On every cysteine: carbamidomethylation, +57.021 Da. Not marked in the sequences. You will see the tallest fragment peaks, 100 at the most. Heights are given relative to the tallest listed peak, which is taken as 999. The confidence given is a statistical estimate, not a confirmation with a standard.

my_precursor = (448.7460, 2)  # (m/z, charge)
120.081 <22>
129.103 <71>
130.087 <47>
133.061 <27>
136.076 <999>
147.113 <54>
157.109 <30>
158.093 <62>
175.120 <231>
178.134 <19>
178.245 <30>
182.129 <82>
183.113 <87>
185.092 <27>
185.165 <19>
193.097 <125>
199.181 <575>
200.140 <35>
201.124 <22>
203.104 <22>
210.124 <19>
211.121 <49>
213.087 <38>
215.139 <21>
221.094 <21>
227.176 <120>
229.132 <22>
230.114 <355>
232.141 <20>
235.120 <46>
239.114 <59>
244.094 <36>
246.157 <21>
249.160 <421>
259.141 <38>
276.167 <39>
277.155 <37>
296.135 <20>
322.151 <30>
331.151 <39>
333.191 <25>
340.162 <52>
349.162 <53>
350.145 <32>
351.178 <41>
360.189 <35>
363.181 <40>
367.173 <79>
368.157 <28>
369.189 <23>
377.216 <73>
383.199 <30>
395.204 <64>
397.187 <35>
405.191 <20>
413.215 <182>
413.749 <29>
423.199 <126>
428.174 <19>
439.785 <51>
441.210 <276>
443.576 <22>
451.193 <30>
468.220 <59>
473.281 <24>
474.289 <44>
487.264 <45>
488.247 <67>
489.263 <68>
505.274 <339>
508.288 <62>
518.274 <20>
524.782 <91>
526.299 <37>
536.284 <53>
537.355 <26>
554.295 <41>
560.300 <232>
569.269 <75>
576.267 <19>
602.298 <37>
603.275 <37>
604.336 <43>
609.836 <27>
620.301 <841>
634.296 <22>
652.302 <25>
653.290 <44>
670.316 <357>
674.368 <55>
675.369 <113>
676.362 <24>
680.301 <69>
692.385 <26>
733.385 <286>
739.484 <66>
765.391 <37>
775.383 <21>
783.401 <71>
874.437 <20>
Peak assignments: 133.061: y(1)+ | 230.114: y(2)+ | 367.173: y(3)+ | 468.220: y(4)+ | 569.269: y(5)+ | 670.316: y(6)+ | 783.401: y(7)+ | 227.176: b(2)+ | 213.087: y(2)-NH3+ | 349.162: y(3)-H2O+ | 350.145: y(3)-NH3+ | 451.193: y(4)-NH3+ | 652.302: y(6)-H2O+ | 653.290: y(6)-NH3+ | 765.391: y(7)-H2O+ | 383.199: y(7)-H2O++ | 199.181: a(2)+ | 322.151: internal-TTH-H2O | 340.162: internal-TTH | 441.210: internal-TTTH
Leading candidate: LLTTTHPN [99%]
Formula: C39H65N11O13; Calculated monoisotopic mass: 895.4763 Da; Error: +1.2 ppm; Explained intensity: 27%

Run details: Organism(s): Moorella thermoacetica ATCC 39073. Experimental condition: strain: ATCC 39073. Protease: trypsin. Measured on Orbitrap Fusion Lumos (HCD).